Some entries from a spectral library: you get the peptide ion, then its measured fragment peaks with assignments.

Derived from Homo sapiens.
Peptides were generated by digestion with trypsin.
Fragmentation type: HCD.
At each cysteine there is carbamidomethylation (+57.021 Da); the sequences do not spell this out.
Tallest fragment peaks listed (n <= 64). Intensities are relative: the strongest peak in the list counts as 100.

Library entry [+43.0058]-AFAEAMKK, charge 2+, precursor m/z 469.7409
productMz:102.0554; rel:2; id:immonium E
productMz:104.0532; rel:2; id:immonium M
productMz:110.0715; rel:5
productMz:115.0505; rel:15; id:b1
productMz:120.0809; rel:100; id:immonium F
productMz:129.1022; rel:37; id:y1-H2O
productMz:130.0865; rel:8; id:y1-NH3
productMz:136.0753; rel:4
productMz:147.1126; rel:12; id:y1
productMz:155.1177; rel:2
productMz:157.1337; rel:2
productMz:173.0921; rel:2; id:internal AE-CO
productMz:175.1197; rel:4
productMz:179.1178; rel:8
productMz:185.1288; rel:2
productMz:191.1177; rel:34; id:internal FA-CO
productMz:199.1814; rel:2
productMz:201.0870; rel:8; id:internal AE
productMz:203.1211; rel:2
productMz:207.1131; rel:2
productMz:217.0972; rel:4
productMz:219.1125; rel:19; id:internal FA
productMz:222.2892; rel:2
productMz:234.1232; rel:2; id:a2
productMz:245.0924; rel:5
productMz:257.1976; rel:2; id:y2-H2O
productMz:260.1429; rel:10; id:internal MK
productMz:262.1185; rel:15; id:b2
productMz:272.1237; rel:13; id:internal AEA
productMz:275.2077; rel:15; id:y2
productMz:290.1505; rel:2
productMz:316.1300; rel:2
productMz:327.1652; rel:3
productMz:332.1270; rel:2; id:internal EAM
productMz:333.1538; rel:5; id:b3
productMz:339.1876; rel:3; id:y6++
productMz:348.1549; rel:3; id:internal FAE
productMz:375.1692; rel:2
productMz:401.2861; rel:1
productMz:403.1654; rel:3; id:internal AEAM
productMz:406.2480; rel:7; id:y3
productMz:412.7201; rel:9; id:y7++
productMz:419.1924; rel:4; id:internal FAEA
productMz:448.2379; rel:4
productMz:460.2226; rel:1; id:internal EAMK
productMz:461.2275; rel:1; id:parent-NH3++
productMz:477.2850; rel:16; id:y4
productMz:500.2840; rel:2
productMz:540.2767; rel:2
productMz:588.3173; rel:4; id:y5-H2O
productMz:589.3127; rel:2
productMz:606.3270; rel:19; id:y5
productMz:659.3534; rel:2; id:y6-H2O
productMz:677.3640; rel:44; id:y6
productMz:679.3617; rel:2
productMz:730.4584; rel:2
productMz:757.3825; rel:2
productMz:824.4323; rel:16; id:y7
Confidence: 99%

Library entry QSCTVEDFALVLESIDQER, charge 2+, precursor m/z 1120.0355
productMz:101.0720; rel:7; id:a1
productMz:129.1024; rel:9
productMz:133.0431; rel:41; id:immonium C(cam)
productMz:138.0550; rel:7
productMz:153.0659; rel:31
productMz:170.0928; rel:7
productMz:171.0769; rel:11
productMz:173.1289; rel:14; id:internal TV-CO
productMz:175.1192; rel:50; id:y1
productMz:198.0875; rel:13; id:b2-H2O
productMz:201.1217; rel:9; id:internal TV
productMz:216.0989; rel:12; id:b2
productMz:244.0941; rel:9; id:internal DQ
productMz:331.1104; rel:8
productMz:334.1371; rel:9; id:internal DFA
productMz:341.0919; rel:28
productMz:344.1479; rel:10
productMz:351.1292; rel:66
productMz:358.1183; rel:27; id:b3-H2O
productMz:359.0999; rel:10; id:b3-NH3
productMz:369.1404; rel:31
productMz:376.1296; rel:11; id:b3
productMz:430.1735; rel:11
productMz:432.2201; rel:81; id:y3
productMz:441.1565; rel:27
productMz:442.1406; rel:42
productMz:459.1665; rel:14; id:b4-H2O
productMz:460.1544; rel:10; id:b4-NH3
productMz:513.2068; rel:14
productMz:530.2324; rel:9
productMz:541.2057; rel:42
productMz:547.2435; rel:33; id:y4
productMz:558.2329; rel:10; id:b5-H2O
productMz:559.2183; rel:17; id:b5-NH3
productMz:747.3563; rel:67; id:y6
productMz:802.2988; rel:13; id:b7-H2O
productMz:876.4047; rel:39; id:y7
productMz:989.4865; rel:100; id:y8
productMz:1088.5514; rel:67; id:y9
productMz:1201.6378; rel:42; id:y10
productMz:1272.6710; rel:42; id:y11
productMz:1419.7472; rel:39; id:y12
productMz:1534.7549; rel:16; id:y13
productMz:1663.8163; rel:21; id:y14
productMz:1837.3416; rel:9
productMz:2072.9604; rel:8
Confidence: 99%